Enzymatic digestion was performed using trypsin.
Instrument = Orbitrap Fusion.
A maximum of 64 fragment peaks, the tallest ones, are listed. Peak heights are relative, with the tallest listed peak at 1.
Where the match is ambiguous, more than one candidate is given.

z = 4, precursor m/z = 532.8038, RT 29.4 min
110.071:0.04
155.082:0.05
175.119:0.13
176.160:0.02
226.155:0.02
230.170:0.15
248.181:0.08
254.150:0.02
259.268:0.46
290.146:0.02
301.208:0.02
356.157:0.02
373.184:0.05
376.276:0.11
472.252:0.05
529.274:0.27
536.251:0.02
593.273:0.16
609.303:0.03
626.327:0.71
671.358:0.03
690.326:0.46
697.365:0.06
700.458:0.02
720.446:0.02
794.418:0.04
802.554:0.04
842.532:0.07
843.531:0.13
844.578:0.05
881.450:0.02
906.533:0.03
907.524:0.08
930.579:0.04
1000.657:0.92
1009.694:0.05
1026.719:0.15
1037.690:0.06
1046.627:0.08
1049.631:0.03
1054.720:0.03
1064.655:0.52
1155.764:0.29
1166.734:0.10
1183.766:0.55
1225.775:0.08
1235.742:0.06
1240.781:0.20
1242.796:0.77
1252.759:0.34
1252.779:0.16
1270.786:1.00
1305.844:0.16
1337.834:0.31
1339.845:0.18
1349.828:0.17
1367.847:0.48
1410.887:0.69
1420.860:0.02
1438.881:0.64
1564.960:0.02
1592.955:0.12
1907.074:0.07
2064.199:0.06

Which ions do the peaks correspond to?
| m/z | ion |
|---|---|
| 175.119 | y1 |
| 290.146 | y2 |
| 536.251 | y4 |
| 593.273 | y5 |
| 690.326 | y6 |
| 844.578 | b3 |
| 1054.720 | b5 |
| 1183.766 | b6 |
| 1270.786 | b7 |
| 1367.847 | b8 |
| 1438.881 | b9 |
| 1592.955 | b11 |
| 373.184 | y3-CH4SO |
| 472.252 | y4-CH4SO |
| 529.274 | y5-CH4SO |
| 626.327 | y6-CH4SO |
| 697.365 | y7-CH4SO |
| 794.418 | y8-CH4SO |
| 881.450 | y9-CH4SO |
| 1037.690 | b5-NH3 |
| 1166.734 | b6-NH3 |
| 1252.779 | b7-H2O |
| 1349.828 | b8-H2O |
| 1420.860 | b9-H2O |
| 1026.719 | a5 |
| 1155.764 | a6 |
| 1242.796 | a7 |
| 1339.845 | a8 |
| 1410.887 | a9 |
| 1564.960 | a11 |
| 254.150 | int. PGV |
| 230.170 | whole tag |

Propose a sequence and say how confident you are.
[+229.1629]-K[+229.1629]TRPIESPAPGVM[+15.9949]DR
Certainty: 99%

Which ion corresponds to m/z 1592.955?
The identity of the m/z 1592.955 peak is b11: the first 11 residues (KTRPIESPAPG), charge 1+.

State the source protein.
ATP synthase subunit alpha (atpA, P37808), residues 125 to 139.

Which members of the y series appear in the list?
y1, y2, y4, y5 and y6.